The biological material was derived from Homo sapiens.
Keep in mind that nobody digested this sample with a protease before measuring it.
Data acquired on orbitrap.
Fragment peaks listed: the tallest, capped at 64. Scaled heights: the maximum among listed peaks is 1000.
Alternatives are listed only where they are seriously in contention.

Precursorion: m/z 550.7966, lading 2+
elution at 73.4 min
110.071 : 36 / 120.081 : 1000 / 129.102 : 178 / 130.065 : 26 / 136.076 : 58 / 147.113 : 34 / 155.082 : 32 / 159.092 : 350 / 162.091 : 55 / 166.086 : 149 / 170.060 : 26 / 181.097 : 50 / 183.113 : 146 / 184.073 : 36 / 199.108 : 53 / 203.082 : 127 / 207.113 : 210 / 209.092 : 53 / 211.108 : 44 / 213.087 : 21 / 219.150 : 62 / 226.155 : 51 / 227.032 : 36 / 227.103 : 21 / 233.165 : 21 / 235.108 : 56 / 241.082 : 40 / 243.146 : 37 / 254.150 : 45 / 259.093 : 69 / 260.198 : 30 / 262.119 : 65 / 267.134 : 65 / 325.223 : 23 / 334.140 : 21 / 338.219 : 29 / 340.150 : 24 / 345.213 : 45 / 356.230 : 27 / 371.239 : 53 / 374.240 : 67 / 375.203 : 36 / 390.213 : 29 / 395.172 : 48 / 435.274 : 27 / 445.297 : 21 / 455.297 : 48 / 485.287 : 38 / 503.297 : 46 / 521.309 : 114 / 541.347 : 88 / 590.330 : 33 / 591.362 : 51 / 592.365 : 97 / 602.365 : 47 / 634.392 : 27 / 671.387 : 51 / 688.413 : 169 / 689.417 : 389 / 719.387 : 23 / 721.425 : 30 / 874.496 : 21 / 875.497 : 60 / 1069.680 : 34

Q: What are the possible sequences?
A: {"EPWPGVIRF": 0.99}

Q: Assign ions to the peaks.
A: {"immonium F": 120.081, "immonium W": 159.092, "y1": 166.086, "a2": 199.108, "b2-H2O": 209.092, "b2": 227.103, "int PGV": 254.150, "b3-H2O": 395.172, "y3": 435.274, "y5": 591.362, "y6-NH3": 671.387, "y6": 688.413, "y7": 874.496}

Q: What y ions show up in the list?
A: y1, y3, y5, y6 and y7.